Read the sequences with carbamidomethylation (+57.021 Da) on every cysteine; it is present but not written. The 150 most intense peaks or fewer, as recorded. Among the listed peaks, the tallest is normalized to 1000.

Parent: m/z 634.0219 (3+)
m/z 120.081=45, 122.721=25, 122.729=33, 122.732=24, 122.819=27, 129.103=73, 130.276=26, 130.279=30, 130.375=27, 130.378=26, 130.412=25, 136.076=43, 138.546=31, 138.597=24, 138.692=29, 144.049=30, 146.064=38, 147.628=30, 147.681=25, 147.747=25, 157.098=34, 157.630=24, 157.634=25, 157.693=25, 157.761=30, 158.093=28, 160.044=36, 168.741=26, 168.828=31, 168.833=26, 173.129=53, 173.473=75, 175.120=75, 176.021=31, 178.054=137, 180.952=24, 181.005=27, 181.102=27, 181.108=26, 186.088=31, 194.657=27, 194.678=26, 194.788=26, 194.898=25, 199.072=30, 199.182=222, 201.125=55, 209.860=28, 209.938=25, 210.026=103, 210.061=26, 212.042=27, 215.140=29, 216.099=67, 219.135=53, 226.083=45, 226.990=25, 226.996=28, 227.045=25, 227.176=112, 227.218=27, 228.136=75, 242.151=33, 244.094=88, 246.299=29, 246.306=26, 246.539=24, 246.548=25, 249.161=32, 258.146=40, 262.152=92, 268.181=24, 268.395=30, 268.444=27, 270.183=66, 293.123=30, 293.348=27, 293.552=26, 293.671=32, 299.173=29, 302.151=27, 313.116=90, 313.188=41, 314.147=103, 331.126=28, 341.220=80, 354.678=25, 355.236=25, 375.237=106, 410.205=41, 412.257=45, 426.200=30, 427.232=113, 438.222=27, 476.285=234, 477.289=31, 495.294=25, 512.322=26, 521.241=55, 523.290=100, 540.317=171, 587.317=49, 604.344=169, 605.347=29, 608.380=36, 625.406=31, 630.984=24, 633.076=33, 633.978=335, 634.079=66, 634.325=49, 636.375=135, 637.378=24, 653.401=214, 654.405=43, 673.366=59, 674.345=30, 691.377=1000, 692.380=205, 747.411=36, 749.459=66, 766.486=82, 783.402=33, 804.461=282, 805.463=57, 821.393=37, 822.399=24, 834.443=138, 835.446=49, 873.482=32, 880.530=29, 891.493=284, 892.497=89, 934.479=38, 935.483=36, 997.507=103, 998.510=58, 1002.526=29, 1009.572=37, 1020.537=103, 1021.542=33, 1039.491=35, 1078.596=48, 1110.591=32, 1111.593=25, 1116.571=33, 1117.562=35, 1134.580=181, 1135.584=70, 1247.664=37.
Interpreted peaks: 175.12 is y1, 262.15 is y2, 375.24 is y3, 476.29 is y4, 604.34 is y5, 691.38 is y6, 804.46 is y7, 891.49 is y8, 1020.54 is y9, 1134.58 is y10, 1247.66 is y11, 227.18 is b2, 341.22 is b3, 412.26 is b4, 540.32 is b5, 653.40 is b6, 766.49 is b7, 880.53 is b8, 1009.57 is b9, 587.32 is y5-NH3, 293.67 is y5-H2O++, 673.37 is y6-H2O, 674.35 is y6-NH3, 873.48 is y8-H2O, 1002.53 is y9-H2O, 1116.57 is y10-H2O, 1117.56 is y10-NH3, 523.29 is b5-NH3, 636.38 is b6-NH3, 749.46 is b7-NH3, 1078.60 is b10-H2O, 199.18 is a2, 512.32 is a5, 625.41 is a6, 158.09 is NA-CO internal, 173.13 is SI-CO internal, 186.09 is NA internal, 201.13 is SI internal, 215.14 is TL internal, 216.10 is SQ internal, 226.08 is NE-H2O internal, 228.14 is LN internal, 242.15 is QL internal, 244.09 is NE internal, 299.17 is LNA internal, 313.12 is NES-H2O internal, 313.19 is AQL internal, 314.15 is NAQ internal, 331.13 is NES internal, 355.24 is QLI internal, 427.23 is LNAQ internal, 477.29 is y4 13C, 605.35 is y5 13C, 637.38 is b6-NH3 13C, 654.41 is b6 13C, 692.38 is y6 13C, 805.46 is y7 13C, 892.50 is y8 13C, 1021.54 is y9 13C, 1135.58 is y10 13C
Peptide matches:
#1 ILNAQLINESISQTLSR [confident]
Elemental formula: C81H142N24O28
Error: +0.7 ppm
Bonds covered: 15 of 16
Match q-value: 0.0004

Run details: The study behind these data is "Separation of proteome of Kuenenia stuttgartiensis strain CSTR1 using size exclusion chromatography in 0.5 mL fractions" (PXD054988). The analysed material came from Candidatus Kuenenia stuttgartensis. Peptides were generated by digestion with trypsin. Instrument: Orbitrap Fusion; fragmentation: HCD.